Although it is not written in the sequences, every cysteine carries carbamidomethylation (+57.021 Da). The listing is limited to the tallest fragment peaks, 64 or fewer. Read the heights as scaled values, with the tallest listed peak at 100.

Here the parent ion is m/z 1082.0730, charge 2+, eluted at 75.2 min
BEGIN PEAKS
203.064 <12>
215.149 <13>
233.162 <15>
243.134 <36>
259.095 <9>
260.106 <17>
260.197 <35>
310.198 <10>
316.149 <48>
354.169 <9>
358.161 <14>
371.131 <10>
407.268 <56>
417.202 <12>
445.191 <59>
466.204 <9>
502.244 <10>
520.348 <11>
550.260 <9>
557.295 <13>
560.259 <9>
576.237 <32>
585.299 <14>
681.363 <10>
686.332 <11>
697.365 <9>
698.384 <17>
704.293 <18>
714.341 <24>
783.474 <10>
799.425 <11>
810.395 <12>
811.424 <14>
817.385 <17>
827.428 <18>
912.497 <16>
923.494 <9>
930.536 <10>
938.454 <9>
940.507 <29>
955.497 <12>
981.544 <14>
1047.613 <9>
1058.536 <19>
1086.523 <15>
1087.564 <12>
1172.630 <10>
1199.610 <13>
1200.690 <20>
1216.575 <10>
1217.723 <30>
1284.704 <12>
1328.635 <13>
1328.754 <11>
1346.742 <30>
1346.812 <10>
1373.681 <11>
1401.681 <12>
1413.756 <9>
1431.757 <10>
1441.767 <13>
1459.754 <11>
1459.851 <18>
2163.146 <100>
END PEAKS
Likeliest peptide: SDLEMQIEGLREELIFLK - 0.99
Modifications: none
Molecular formula: C96H159N23O31S
Theoretical neutral mass: 2162.1293 Da
Backbone bonds with an ion: 12 of 17
Measured neutral mass: 2162.131 Da
Residues whose order the peaks leave open: S1-D2, G9-L10, R11-E12, E13-L14, L17-K18
Fragment annotation: 203.064 is b2, 260.197 is y2, 316.149 is b3, 358.161 is int(DLE), 407.268 is y3, 445.191 is b4, 520.348 is y4, 576.237 is b5, 704.293 is b6, 817.385 is b7, 1047.613 is y8, 1200.690 is y10-NH3, 1217.723 is y10, 1328.754 is y11-H2O, 1346.742 is y11, 1401.681 is b12, 1459.851 is y12, 2163.146 is precursor

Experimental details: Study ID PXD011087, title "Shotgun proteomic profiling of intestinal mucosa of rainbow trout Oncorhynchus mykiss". The analysed material came from Oncorhynchus mykiss. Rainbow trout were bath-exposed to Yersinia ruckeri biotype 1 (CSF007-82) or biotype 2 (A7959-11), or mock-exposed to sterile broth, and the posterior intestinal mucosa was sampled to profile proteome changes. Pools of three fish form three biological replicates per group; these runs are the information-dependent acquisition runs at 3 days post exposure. The protein sample was treated with trypsin for digestion. The measurements were made on TripleTOF 5600.